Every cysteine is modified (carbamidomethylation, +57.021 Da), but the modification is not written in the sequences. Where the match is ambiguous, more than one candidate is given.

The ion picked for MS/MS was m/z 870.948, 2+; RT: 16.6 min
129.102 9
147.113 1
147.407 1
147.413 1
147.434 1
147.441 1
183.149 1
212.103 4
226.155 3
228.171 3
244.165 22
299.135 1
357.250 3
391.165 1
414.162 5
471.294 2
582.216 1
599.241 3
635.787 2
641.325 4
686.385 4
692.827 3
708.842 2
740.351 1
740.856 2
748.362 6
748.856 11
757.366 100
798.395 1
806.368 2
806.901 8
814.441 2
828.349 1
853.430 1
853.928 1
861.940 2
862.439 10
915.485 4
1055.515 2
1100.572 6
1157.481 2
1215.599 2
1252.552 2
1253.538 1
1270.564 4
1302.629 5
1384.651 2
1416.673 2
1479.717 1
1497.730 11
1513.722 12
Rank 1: KVPNSDGQTQSQNLPK
Match probability: 99%
PTMs: none
Precursor neutral mass: 1739.881 Da
Order not fixed by the main ion series: G7-Q8, S11-Q12
Peak identities:
129.102 9 y1-H2O+
147.113 1 y1+
147.407 1 unassigned
147.413 1 unassigned
147.434 1 unassigned
147.441 1 unassigned
183.149 1 unassigned
212.103 4 internal-PN
226.155 3 y2-H2O+
228.171 3 b2+
244.165 22 y2+
299.135 1 internal-PNS
357.250 3 y3+
391.165 1 unassigned
414.162 5 internal-PNSD
471.294 2 y4+
582.216 1 unassigned
599.241 3 internal-PNSDGQ
635.787 2 unassigned
641.325 4 b6+
686.385 4 y6+
692.827 3 b13++
708.842 2 y13++
740.351 1 unassigned
740.856 2 b14-NH3++
748.362 6 y14-H2O++
748.856 11 y14-NH3++
757.366 100 y14++
798.395 1 unassigned
806.368 2 unassigned
806.901 8 y15++
814.441 2 y7+
828.349 1 unassigned
853.430 1 unassigned
853.928 1 unassigned
861.940 2 p-H2O++
862.439 10 p-NH3++
915.485 4 y8+
1055.515 2 b10+
1100.572 6 y10+
1157.481 2 unassigned
1215.599 2 y11+
1252.552 2 unassigned
1253.538 1 unassigned
1270.564 4 unassigned
1302.629 5 y12+
1384.651 2 b13+
1416.673 2 y13+
1479.717 1 b14-H2O+
1497.730 11 b14+
1513.722 12 y14+

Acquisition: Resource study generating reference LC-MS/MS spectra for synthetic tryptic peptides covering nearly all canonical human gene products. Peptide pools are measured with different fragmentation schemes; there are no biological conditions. Sample conditions: run type: standard. Fragmentation was done with HCD. The sample consists of synthetic peptides.